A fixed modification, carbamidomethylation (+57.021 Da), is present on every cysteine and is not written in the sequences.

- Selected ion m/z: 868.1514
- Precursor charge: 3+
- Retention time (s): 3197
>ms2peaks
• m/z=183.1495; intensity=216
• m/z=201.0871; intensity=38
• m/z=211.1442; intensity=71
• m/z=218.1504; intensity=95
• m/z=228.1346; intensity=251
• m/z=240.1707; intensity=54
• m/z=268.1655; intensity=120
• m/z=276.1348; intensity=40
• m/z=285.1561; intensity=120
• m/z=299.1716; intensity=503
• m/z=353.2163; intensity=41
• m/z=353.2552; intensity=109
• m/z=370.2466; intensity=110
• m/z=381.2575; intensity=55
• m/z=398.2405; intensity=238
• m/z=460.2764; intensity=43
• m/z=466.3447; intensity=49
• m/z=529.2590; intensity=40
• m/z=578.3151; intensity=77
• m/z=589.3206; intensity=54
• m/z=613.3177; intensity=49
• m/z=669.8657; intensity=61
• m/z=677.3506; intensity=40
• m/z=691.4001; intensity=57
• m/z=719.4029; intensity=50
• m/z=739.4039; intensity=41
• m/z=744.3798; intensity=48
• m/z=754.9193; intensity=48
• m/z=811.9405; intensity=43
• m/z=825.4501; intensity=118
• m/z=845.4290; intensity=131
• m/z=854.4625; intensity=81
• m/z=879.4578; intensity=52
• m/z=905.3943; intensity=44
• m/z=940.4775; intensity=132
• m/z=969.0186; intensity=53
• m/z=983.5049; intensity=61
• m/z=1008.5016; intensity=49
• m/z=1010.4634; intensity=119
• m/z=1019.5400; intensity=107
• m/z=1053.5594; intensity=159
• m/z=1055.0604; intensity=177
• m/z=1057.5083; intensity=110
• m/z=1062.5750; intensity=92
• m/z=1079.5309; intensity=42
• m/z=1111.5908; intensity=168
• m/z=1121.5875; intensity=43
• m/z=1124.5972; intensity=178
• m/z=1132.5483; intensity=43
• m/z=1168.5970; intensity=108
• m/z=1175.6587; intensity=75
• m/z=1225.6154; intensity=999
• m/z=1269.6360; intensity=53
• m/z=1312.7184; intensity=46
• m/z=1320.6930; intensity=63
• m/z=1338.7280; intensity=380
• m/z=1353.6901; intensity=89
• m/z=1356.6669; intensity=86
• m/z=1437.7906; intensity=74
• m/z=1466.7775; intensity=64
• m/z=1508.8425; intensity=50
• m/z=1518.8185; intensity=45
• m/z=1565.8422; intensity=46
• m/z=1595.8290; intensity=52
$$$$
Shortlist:
1. LGPILATGNTVVLKPAPDTPWNATR, probability 0.99
Calculated mass: 2601.4279 Da; Precursor error: +1.7 ppm; Intensity explained: 16%; Bonds covered: 10 of 24; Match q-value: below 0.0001; Protein match: Aldehyde dehydrogenase (FRAAL0315, Q0RTV7); Taxon: Frankia alni; Observed mass: 2601.432 Da; Order taken from the database: L1-P3, G8-V11, K14-A16, P17-D18, P20-R25
Explained peaks: 1055.0604 (y20^2); 845.4290 (y7); 268.1655 (b3); 1057.5083 (y9); 1019.5400 (y19^2); 1353.6901 (y12); 1466.7775 (y13); 240.1707 (a3); 969.0186 (y18^2); 744.3798 (y6); 1565.8422 (y14); 677.3506 (y12^2); 529.2590 (y9^2)

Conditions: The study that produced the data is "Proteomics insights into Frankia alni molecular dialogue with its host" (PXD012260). Organism: Frankia alni ACN14a. The sample: strain: ACN14a. Digestion protease: trypsin. Mass spectrometer: Q Exactive.